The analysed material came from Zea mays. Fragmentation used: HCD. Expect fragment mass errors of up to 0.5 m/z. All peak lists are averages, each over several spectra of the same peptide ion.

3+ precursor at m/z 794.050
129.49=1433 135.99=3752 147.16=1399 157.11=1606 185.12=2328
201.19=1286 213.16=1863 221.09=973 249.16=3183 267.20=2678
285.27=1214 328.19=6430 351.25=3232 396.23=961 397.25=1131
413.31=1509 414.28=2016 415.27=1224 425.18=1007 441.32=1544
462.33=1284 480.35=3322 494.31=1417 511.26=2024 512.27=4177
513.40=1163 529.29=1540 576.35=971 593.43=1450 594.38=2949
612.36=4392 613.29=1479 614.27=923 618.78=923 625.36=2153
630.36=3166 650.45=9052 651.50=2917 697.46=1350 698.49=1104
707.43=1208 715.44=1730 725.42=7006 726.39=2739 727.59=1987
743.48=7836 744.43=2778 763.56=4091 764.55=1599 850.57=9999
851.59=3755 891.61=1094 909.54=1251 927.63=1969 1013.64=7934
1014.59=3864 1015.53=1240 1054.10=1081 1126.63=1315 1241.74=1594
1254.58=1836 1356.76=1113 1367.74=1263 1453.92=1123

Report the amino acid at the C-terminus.
K = lysine.

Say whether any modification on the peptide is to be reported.
No, nothing to report.

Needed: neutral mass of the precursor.
2379.128 Da = 3 × (m/z − 1.00728).

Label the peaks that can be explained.
immonium Y (135.99); y1 (147.16); b2-H2O (249.16); b2 (267.20); y3 (351.25); b3-H2O (396.23); b3 (414.28); y4-H2O (462.33); y4 (480.35); b4-H2O (511.26); b4 (529.29); y5-NH3 (576.35); y5 (593.43); b5-H2O (612.36); b5-H2O isotope (613.29); b5 (630.36); y6 (650.45); y6 isotope (651.50); a6 (715.44); b6-H2O (725.42); b6-H2O isotope (726.39); b6 (743.48); b6 isotope (744.43); y7 (763.56); y7 isotope (764.55); y8 (850.57); y8 isotope (851.59); b8-H2O (909.54); b8 (927.63); y9 (1013.64); y9 isotope (1014.59); y11 (1241.74); b11 (1254.58); y12 (1356.76); b12 (1367.74); y13 (1453.92)

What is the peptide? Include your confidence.
#1 EHFDTIPSPDDLYSLGIEGFK: very high

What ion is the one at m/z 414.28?
m/z 414.28 is b3: the first 3 residues (EHF), charge 1+.

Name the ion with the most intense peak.
The m/z 850.57 peak is y8, meaning the last 8 residues (SLGIEGFK), charge 1+.

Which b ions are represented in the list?
b2, b3, b4, b5, b6, b8, b11 and b12.